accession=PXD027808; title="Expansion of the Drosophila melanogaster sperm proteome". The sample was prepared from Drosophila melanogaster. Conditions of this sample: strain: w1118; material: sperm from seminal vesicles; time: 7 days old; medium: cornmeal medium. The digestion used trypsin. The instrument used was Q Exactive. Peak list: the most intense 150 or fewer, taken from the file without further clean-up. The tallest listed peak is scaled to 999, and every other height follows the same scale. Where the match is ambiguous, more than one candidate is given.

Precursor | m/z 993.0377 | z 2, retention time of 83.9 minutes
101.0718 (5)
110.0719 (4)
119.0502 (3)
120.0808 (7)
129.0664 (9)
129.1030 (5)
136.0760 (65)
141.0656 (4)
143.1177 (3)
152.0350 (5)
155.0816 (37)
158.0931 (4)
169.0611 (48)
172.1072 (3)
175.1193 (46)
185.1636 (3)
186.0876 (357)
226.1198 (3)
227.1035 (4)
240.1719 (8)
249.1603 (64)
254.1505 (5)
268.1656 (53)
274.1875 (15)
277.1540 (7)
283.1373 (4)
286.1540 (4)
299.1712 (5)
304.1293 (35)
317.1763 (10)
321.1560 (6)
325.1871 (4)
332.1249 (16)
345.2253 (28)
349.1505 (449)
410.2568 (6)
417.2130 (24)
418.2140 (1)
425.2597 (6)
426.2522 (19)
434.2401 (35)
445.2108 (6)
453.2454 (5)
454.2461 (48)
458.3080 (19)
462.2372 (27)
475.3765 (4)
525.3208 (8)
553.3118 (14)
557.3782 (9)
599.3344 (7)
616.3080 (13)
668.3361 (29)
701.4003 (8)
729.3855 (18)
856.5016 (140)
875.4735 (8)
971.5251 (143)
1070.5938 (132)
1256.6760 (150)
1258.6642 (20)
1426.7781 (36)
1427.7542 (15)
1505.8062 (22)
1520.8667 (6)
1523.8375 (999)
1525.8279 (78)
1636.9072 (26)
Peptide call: GQYIPGLWVDGNQVLAVR, probability 99%
PTMs: none; Chemical formula: C91H141N25O25; Monoisotopic mass: 1984.0530 Da; Precursor mass error: +3.9 ppm; Organism: Drosophila melanogaster; Observed mass: 1984.061 Da; Order not fixed by the main ion series: G1-Q2, G11-Q13
What each peak is: 1523.8375 -> y14, 349.1505 -> b3, 186.0876 -> b2, 1256.6760 -> y11, 971.5251 -> y9, 856.5016 -> y8, 1070.5938 -> y10, 136.0760 -> immonium Y, 249.1603 -> YI-CO internal, 268.1656 -> IPG internal, 169.0611 -> b2-NH3, 454.2461 -> PGLW internal, 175.1193 -> y1, 155.0816 -> PG internal, 1426.7781 -> y13, 434.2401 -> a4, 668.3361 -> PGLWVD internal, 345.2253 -> y3, 462.2372 -> b4, 1636.9072 -> y15, 1505.8062 -> y14-H2O, 458.3080 -> y4, 729.3855 -> b7, 332.1249 -> b3-NH3, 274.1875 -> y2, 553.3118 -> PGLWV internal, 616.3080 -> b6, 557.3782 -> y5, 701.4003 -> a7, 277.1540 -> YI internal, 321.1560 -> a3, 445.2108 -> b4-NH3, 101.0718 -> immonium Q, 158.0931 -> a2, 286.1540 -> WV internal